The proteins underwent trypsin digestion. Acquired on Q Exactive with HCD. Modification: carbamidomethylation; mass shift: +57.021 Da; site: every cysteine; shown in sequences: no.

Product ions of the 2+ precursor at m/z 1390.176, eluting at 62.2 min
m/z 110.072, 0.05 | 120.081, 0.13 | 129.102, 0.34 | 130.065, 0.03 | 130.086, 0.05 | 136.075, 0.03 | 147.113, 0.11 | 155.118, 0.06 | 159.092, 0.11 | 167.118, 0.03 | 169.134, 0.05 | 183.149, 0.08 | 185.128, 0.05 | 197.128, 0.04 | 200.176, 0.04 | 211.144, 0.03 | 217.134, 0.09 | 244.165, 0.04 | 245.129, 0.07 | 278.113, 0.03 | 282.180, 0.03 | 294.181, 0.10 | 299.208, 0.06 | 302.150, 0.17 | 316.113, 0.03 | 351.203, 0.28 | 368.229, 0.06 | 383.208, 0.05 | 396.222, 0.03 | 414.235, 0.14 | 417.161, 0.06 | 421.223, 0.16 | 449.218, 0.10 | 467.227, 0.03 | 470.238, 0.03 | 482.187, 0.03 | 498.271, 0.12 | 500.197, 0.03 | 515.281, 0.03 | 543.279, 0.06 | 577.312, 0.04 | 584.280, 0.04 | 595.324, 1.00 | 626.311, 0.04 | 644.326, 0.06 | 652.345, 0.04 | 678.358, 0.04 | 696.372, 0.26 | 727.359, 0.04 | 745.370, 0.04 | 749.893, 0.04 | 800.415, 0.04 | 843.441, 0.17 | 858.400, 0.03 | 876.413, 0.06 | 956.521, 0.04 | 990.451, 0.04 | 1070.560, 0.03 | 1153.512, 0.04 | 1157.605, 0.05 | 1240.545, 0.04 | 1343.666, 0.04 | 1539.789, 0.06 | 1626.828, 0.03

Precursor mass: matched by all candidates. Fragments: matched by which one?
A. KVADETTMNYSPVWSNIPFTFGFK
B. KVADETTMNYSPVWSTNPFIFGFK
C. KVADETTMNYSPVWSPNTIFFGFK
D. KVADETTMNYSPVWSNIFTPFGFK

D, that is, KVADETTMNYSPVWSNIFTPFGFK. Totals of matched b and y ions: 20 for A, 18 for B, 18 for C and 22 for D.

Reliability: very high, 99%
Peak identities:
595.324	y5
129.102	y1-18
351.203	y3
696.372	y6
302.150	internal-PFG
843.441	y7
414.235	b4
120.081	immonium F
498.271	y4
159.092	immonium W
147.113	y1
294.181	y2
449.218	internal-PFGF
217.134	internal-PF-28
245.129	internal-PF
299.208	b3
876.413	b8
543.279	b5
644.326	b6
1539.789	y13
417.161	internal-ADET
130.086	y1-17
383.208	internal-PVW
1157.605	y10
169.134	internal-PV-28
990.451	b9
1153.512	b10
1343.666	y11
745.370	b7
584.280	internal-PVWSN
956.521	y8
197.128	internal-PV
200.176	a2
678.358	y6-18
1240.545	b11
727.359	b7-18
626.311	b6-18
211.144	b2-17
470.238	internal-SPVW
396.222	b4-18
515.281	a5
136.075	immonium Y
316.113	internal-ADE
858.400	b8-18
1070.560	y9
1626.828	y14
278.113	internal-NY
282.180	b3-17